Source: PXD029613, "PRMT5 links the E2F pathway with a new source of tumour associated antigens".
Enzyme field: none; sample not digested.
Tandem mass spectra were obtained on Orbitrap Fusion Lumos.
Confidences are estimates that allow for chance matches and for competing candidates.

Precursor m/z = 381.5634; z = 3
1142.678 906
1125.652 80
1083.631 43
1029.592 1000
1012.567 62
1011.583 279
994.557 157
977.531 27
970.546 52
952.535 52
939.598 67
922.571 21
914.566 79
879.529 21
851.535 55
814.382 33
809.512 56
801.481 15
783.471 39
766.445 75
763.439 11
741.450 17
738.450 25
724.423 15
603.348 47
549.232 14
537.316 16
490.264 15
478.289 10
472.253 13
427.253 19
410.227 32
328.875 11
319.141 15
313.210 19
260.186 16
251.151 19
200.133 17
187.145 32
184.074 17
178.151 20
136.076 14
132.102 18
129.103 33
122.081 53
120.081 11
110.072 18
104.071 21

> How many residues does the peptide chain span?
9 amino acid residues.

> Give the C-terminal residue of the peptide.
L/I = leucine or isoleucine.

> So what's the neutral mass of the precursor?
The m/z less the proton mass (1.00728), all multiplied by 3, is 1141.668 Da.

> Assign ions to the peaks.
y(1)+ = 132.102 | b(2)+ = 313.210 | b(3)-NH3+ = 410.227 | b(3)+ = 427.253 | y(5)+ = 603.348 | b(6)-NH3+ = 766.445 | b(6)+ = 783.471 | b(7)-NH3+ = 879.529 | b(8)-NH3+ = 994.557 | b(8)+ = 1011.583 | p+ = 1142.678

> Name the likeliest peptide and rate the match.
RRNISRIDL (99%)

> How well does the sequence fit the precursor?
Calculation gives m/z 381.5633, hence an error of +0.3 ppm.

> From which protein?
Centrosomal protein of 170 kDa (CEP170, Q5SW79), residues 1141 to 1149.

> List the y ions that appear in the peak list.
y1 and y5.